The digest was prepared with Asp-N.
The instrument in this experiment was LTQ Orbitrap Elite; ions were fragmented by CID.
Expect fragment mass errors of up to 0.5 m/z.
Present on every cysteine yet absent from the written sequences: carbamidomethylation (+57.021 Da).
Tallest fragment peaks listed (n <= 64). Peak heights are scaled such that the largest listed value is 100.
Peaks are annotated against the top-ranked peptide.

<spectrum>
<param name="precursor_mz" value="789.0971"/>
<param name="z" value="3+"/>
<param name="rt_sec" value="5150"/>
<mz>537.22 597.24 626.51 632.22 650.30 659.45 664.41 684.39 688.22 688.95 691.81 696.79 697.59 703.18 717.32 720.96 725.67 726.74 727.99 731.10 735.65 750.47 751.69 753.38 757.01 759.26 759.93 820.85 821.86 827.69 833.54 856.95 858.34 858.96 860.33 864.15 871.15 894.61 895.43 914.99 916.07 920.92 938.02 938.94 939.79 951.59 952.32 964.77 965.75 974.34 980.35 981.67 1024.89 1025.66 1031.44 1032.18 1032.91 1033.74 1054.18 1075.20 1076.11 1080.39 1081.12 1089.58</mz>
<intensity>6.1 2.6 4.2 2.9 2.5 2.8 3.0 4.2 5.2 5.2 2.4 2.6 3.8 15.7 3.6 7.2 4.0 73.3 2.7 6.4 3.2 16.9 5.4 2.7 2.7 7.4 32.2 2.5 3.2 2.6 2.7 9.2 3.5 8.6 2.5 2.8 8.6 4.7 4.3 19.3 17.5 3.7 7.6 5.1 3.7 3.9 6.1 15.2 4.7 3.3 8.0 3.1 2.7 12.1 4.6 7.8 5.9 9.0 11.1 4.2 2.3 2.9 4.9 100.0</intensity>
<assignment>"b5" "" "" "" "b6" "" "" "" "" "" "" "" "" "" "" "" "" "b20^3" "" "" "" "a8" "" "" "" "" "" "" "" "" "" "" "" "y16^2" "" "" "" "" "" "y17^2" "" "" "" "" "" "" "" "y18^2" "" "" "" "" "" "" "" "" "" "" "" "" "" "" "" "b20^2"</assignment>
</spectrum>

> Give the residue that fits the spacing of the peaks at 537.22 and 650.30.
For a gap of 113.08, the match is leucine or isoleucine (L/I), with residue mass 113.08.

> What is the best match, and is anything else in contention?
DGQHVIGARNTLLERQLFGAVA, probability 0.99

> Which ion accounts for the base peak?
The ion b20^2 accounts for m/z 1089.58: the first 20 residues (DGQHVIGARNTLLERQLFGA), charge 2+.